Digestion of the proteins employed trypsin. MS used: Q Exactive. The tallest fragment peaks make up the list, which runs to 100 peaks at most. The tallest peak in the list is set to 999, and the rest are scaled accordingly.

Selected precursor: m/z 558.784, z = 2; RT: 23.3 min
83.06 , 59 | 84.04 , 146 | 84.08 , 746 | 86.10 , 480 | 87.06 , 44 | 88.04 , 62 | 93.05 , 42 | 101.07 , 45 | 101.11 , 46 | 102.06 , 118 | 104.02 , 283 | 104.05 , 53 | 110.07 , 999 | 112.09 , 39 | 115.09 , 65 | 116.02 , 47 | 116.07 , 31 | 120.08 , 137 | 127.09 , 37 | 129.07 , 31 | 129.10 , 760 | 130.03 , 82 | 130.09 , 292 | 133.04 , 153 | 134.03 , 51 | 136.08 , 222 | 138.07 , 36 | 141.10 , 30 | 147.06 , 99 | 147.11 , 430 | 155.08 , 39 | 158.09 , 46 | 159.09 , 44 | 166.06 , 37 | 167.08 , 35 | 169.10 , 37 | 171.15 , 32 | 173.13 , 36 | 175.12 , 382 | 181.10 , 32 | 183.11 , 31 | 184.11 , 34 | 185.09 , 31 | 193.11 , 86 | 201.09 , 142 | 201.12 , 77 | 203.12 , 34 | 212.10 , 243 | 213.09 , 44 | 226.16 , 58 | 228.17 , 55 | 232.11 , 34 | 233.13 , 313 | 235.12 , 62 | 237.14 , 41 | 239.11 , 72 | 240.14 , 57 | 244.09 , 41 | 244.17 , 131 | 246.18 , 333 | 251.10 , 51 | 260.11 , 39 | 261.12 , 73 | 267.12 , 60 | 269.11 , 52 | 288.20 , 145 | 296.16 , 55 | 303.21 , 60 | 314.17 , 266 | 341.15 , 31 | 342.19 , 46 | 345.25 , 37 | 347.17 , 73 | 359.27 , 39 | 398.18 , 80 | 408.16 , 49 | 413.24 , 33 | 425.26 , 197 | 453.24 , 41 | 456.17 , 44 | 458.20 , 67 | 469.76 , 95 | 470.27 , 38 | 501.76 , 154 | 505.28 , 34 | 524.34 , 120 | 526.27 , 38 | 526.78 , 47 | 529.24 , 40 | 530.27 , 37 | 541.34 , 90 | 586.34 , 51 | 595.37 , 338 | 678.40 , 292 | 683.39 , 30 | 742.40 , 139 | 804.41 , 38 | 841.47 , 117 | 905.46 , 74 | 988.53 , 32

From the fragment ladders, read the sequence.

Given a precursor m/z of 558.784 and a charge of 2+, the neutral mass equals 1115.553 Da.

For the y series, read from the C-terminus and start from water plus a proton (19.018):
y1 175.12: +156.10 = R
y2 288.20: +113.08 = L/I
y3 425.26: +137.06 = H
y4 524.34: +99.08 = V
y5 595.37: +71.03 = A
y6 742.40: +147.03 = M(+15.99)
y7 905.46: +163.06 = Y
Delta (MH+ - last y): 211.10 = a gap (could be N + P, in either order)

From these steps alone: [211.10]YM(ox)AVHLR. Any L could be I.

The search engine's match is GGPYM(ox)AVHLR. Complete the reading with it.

211.10: GGP, 211.096 by calculation
The peptide's calculated mass is 1115.555 Da.

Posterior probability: 99%
Ion assignments:
| m/z | ion |
|---|---|
| 110.07 | imm H |
| 86.10 | imm L/I |
| 175.12 | y1 |
| 595.37 | y5 |
| 678.40 | y6-CH4SO |
| 212.10 | b3 |
| 136.08 | imm Y |
| 425.26 | y3 |
| 501.76 | y8++ |
| 288.20 | y2 |
| 742.40 | y6 |
| 524.34 | y4 |
| 841.47 | y7-CH4SO |
| 469.76 | y8-CH4SO++ |
| 905.46 | y7 |
| 458.20 | b5-CH4SO |
| 104.05 | imm M |
| 408.16 | PYM(ox) internal |
| 526.78 | precursor-CH4SO++ |
| 158.09 | y1-NH3 |
| 87.06 | a2 |
| 453.24 | y7++ |
| 529.24 | b6-CH4SO |
| 112.09 | imm R-NH3 |
| 530.27 | y9++ |
| 184.11 | a3 |